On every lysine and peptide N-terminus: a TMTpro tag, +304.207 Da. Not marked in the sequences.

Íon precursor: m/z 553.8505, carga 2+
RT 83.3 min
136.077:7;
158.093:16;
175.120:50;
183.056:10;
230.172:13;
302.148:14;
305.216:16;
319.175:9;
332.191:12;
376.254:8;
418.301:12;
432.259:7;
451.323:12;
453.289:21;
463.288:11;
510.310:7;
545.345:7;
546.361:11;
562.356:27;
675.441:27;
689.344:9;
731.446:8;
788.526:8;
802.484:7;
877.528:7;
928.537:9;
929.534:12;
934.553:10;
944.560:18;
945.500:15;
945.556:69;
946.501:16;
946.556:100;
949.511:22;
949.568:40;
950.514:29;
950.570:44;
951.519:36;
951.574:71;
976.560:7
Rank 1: ASVLLGSR
Probability: 0.99
Modifications: only the fixed ones; Backbone bonds with an ion: 6 of 7; Protein: Nuclear pore complex protein Nup93 (Nup93, Q8BJ71); Protein positions: 60-67; Species: Mus musculus; Neutral mass: 1105.686 Da; Residues the ladder does not order: G6-S7
Assigned peaks: 158.09 y1-NH3; 175.12 y1; 302.15 y3-NH3; 305.22 intact tag; 319.18 y3; 376.25 b1; 432.26 y4; 463.29 b2; 545.35 y5; 562.36 b3; 675.44 b4; 731.45 y7; 788.53 b5

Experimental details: The sample was obtained from Mus musculus. Experimental condition: run type: fraction series; material: hippocampus; fraction: 7. Cleavage enzyme: trypsin. These are HCD spectra acquired on Orbitrap Exploris 480.